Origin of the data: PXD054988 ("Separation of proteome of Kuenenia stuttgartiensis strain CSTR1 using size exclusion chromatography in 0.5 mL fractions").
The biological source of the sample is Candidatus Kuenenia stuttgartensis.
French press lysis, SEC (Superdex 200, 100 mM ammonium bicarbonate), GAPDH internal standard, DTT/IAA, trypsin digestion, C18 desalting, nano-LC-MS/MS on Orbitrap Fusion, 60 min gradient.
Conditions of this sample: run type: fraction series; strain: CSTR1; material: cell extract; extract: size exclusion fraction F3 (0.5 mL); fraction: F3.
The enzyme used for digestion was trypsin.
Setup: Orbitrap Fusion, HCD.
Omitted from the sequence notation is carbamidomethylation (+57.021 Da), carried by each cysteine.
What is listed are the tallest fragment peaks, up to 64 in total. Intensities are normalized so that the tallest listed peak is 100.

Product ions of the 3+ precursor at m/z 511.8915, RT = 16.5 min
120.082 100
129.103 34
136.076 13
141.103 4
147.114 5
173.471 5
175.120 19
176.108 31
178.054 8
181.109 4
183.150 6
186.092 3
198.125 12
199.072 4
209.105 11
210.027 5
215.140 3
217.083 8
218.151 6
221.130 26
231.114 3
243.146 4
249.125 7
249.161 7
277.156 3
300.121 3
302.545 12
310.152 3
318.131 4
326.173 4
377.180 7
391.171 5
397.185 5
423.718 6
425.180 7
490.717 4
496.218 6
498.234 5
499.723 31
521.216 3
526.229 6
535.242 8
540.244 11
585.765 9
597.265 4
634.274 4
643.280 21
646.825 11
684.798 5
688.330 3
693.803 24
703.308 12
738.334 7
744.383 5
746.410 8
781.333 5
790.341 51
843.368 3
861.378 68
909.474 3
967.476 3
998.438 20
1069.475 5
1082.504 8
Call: FTDTAHASYYSDR (0.99)
Mass error: -0.3 ppm | Matched intensity: 67% | Taxon: Kuenenia stuttgartiensis | Order not fixed by the main ion series: S11-D12
Ion assignments:
120.082: immonium F
136.076: immonium Y
175.120: y1
181.109: int AH-CO
199.072: int TD-H2O
209.105: int AH
217.083: int TD
221.130: a2
231.114: b2-H2O
249.125: b2
300.121: int TDT-H2O
310.152: int TAH
318.131: int TDT
377.180: y3
425.180: int DTAH
490.717: y8-H2O 2+
499.723: y8 2+
535.242: y9 2+
540.244: y4
585.765: y10 2+
634.274: y11-H2O 2+
643.280: y11 2+
684.798: y12-H2O 2+
693.803: y12 2+
703.308: y5
790.341: y6
843.368: y7-H2O
861.378: y7
998.438: y8
1069.475: y9